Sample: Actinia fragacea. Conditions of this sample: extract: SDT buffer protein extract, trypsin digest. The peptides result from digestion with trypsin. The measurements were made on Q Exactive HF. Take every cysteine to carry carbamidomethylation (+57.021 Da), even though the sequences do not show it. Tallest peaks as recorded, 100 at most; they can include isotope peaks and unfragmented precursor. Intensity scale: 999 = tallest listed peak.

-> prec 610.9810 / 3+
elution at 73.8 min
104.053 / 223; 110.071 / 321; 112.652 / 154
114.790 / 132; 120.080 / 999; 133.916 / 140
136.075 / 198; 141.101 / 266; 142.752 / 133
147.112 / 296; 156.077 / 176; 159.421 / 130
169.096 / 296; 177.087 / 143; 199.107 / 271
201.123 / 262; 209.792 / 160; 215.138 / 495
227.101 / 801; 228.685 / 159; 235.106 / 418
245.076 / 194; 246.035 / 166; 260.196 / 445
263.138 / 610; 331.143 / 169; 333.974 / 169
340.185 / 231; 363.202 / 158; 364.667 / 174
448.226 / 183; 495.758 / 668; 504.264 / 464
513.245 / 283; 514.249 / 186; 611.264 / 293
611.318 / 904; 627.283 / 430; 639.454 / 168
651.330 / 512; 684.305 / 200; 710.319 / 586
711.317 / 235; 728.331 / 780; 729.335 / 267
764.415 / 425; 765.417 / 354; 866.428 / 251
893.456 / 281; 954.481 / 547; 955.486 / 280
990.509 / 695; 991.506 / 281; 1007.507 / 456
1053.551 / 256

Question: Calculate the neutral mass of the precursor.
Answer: It is 1829.921 Da, since (m/z − 1.00728) × 3 gives that value.

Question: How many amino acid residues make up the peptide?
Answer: The peptide has 15 residues.

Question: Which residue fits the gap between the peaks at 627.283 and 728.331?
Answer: The residue matching the gap of 101.048 is threonine (T), residue mass 101.048.

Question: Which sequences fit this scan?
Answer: DFIHNTIPEIFDELK
Match probability: 99%
Other candidates: none in contention

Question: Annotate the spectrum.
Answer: 120.080 [immonium F], 227.101 [internal PE], 728.331 [b6], 990.509 [y8], 495.758 [y8++], 710.319 [b6-H2O], 651.330 [y5], 215.138 [internal TI], 504.264 [y4], 260.196 [y2], 627.283 [b5], 764.415 [y6], 235.106 [a2], 765.417 [y6 isotope], 110.071 [immonium H], 147.112 [y1], 513.245 [b4], 893.456 [y7], 991.506 [y8 isotope], 199.107 [internal PE-CO], 729.335 [b6 isotope], 711.317 [b6-H2O isotope], 340.185 [internal IPE], 245.076 [internal DE], 514.249 [b4 isotope], 364.667 [b6++]

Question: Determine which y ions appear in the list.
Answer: y1, y2, y4, y5, y6, y7 and y8.

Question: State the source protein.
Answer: Prosaposin-like (LOC116306814, A0A6P8IZZ5, Actinia tenebrosa), residues 301 to 315.